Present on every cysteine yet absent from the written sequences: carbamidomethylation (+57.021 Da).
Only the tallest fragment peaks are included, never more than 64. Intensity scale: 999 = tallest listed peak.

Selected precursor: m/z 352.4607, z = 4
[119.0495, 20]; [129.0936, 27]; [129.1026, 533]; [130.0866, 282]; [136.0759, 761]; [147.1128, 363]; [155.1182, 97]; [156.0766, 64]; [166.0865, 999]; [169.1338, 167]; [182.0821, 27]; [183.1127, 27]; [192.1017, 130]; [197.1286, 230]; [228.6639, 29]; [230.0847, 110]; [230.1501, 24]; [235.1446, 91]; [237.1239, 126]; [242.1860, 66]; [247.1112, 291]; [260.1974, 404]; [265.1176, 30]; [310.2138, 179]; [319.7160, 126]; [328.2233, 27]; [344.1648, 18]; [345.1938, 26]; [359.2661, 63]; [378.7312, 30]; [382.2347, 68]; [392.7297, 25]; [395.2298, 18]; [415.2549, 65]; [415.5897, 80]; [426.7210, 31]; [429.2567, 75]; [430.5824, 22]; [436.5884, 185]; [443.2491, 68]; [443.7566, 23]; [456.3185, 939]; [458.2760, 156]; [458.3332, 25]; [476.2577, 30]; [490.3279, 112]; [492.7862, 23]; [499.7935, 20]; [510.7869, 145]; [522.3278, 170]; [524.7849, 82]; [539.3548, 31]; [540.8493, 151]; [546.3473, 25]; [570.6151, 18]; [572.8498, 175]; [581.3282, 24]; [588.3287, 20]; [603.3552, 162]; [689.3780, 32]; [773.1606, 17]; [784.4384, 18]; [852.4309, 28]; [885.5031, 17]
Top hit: VYTKGRVM[Oxidation]PVLK
Confidence: confident
Modified residues: oxidation on M8
Matched intensity: 70%
From protein: Beta-casein (CSN2, P05814)
Location: 108-119
Precursor neutral mass: 1405.814 Da
Ion assignments:
  147.1128 y1
  260.1974 y2
  359.2661 y3
  456.3185 y4
  228.6639 y4²⁺
  603.3552 y5
  458.2760 y8²⁺
  522.3278 y9²⁺
  572.8498 y10²⁺
  382.2347 y10³⁺
  436.5884 y11³⁺
  476.2577 b8²⁺
  524.7849 b9²⁺
  129.1026 y1-H2O
  130.0866 y1-NH3
  242.1860 y2-H2O
  539.3548 y5-CH4SO
  490.3279 y9-CH4SO²⁺
  540.8493 y10-CH4SO²⁺
  235.1446 a2
  169.1338 int(PV-CO)
  197.1286 int(PV)
  230.1501 int(TK)
  237.1239 int(YT-CO)
  247.1112 int(VM[Oxidation])
  265.1176 int(YT)
  310.2138 int(PVL)
  344.1648 int(VM[Oxidation]P)
  136.0759 imm(Y)

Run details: organism=Homo sapiens. Sample conditions: material: breast milk. These are HCD spectra.